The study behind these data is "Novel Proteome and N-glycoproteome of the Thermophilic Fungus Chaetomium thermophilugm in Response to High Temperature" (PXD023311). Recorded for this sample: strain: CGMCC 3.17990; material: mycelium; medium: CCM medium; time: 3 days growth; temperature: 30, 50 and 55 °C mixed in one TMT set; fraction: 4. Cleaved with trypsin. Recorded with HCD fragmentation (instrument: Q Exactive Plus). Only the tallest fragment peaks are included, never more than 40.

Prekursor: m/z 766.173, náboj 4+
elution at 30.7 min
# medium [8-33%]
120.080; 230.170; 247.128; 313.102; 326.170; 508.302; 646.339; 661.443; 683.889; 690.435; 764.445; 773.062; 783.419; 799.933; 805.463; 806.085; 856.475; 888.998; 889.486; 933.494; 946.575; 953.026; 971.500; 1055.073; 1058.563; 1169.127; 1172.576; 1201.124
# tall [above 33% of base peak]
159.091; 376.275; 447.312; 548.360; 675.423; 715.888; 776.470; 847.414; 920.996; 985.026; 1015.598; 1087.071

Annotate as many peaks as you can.
376.275 y1 +K(tmt) | 447.312 y2 +A | 548.360 y3 +T | 661.443 y4 +L | 776.470 y5 +D | 946.575 y7 +GI | 847.414 b6 | 715.888 b9^2+ +PEK(tmt) | 799.933 b11^2+ +PA | 856.475 b12^2+ +L | 920.996 b13^2+ +E | 985.026 b14^2+ +Q | 1058.563 b15^2+ +F | 1087.071 b16^2+ +G | 1201.124 b18^2+ +ID | 783.419 b6-CH4SO | 120.080 immonium F | 230.170 tag ion

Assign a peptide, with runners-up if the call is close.
1. (tmt)-M(ox)NLGGEPEK(tmt)PALEQFGIDLTAK(tmt) - 0.99

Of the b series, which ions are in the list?
b6, b9, b11, b12, b13, b14, b15, b16 and b18.

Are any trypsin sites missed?
Missed cleavages: none.

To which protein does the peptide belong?
Putative heat shock protein (CTHT_0058070, G0SCQ6, Chaetomium thermophilum), residues 72 to 93.

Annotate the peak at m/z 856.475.
The signal at m/z 856.475 is annotated b12^2+: the first 12 residues (MNLGGEPEKPAL), charge 2+.